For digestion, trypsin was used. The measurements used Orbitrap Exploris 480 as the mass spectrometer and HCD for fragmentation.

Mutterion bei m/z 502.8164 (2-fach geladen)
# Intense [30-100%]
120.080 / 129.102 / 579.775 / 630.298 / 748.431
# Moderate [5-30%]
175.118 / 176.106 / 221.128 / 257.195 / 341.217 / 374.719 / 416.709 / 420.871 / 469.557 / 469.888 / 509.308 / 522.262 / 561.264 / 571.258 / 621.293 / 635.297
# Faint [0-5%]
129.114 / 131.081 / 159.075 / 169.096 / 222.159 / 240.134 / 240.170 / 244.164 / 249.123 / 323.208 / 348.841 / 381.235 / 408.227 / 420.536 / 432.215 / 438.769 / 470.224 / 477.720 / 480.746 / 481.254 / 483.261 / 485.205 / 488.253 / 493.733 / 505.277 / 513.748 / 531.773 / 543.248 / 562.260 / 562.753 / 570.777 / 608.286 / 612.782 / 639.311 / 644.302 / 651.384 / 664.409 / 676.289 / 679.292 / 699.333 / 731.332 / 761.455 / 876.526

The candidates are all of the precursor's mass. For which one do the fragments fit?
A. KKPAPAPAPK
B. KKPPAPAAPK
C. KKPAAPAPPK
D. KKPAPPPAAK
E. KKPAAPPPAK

Choice C (KKPAAPAPPK). Number of matched b and y ions: 9 for A, 9 for B, 12 for C, 6 for D and 7 for E.

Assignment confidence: near certain
Peak identities:
y1-H2O: 129.10
internal PAA: 240.13
b2-NH3: 240.17
y2: 244.16
b2: 257.20
y3-H2O: 323.21
y3: 341.22
y8++: 374.72
b8++: 381.24
y9++: 438.77
internal PAAPAP: 505.28
y5: 509.31
y7: 651.38
b7: 664.41
y8: 748.43
b8: 761.46
y9: 876.53